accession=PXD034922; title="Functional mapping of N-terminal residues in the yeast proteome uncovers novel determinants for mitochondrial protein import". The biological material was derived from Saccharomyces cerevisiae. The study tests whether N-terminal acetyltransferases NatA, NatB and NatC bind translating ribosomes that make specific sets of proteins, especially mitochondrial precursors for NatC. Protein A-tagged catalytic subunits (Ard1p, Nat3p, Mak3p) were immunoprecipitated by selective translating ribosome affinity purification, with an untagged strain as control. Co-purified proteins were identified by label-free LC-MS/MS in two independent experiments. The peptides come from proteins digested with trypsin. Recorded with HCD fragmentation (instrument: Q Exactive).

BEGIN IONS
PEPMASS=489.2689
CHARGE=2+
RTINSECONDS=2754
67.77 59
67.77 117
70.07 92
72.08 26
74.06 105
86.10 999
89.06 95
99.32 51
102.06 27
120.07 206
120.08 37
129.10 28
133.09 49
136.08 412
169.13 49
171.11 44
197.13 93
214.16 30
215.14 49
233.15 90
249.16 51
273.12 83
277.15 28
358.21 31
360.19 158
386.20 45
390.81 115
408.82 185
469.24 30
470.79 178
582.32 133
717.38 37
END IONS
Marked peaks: 120.07 = y1; 233.15 = y2; 171.11 = b2; 386.20 = b5; 582.32 = b7; 102.06 = y1-H2O; 215.14 = y2-H2O; 358.21 = a5; 169.13 = int PV-CO; 197.13 = int PV; 249.16 = int YL-CO; 273.12 = int GSGA; 277.15 = int YL; 360.19 = int PVY; 70.07 = Imm-P; 72.08 = Imm-V; 74.06 = Imm-T; 86.10 = Imm-L/I; 136.08 = Imm-Y
Proposed peptide: IGSGAPVYLT - 0.99
Modified residues: none
Elemental formula: C45H72N10O14
Calculated mass: 976.5229 Da
Precursor mass error: +0.3 ppm
Explained intensity: 73%
Bonds covered: 5 of 9
Measured neutral mass: 976.523 Da
Peptide ends: one end was not made by the enzyme
Stretches of unproven order: I1-G2, S3-A5, P6-V7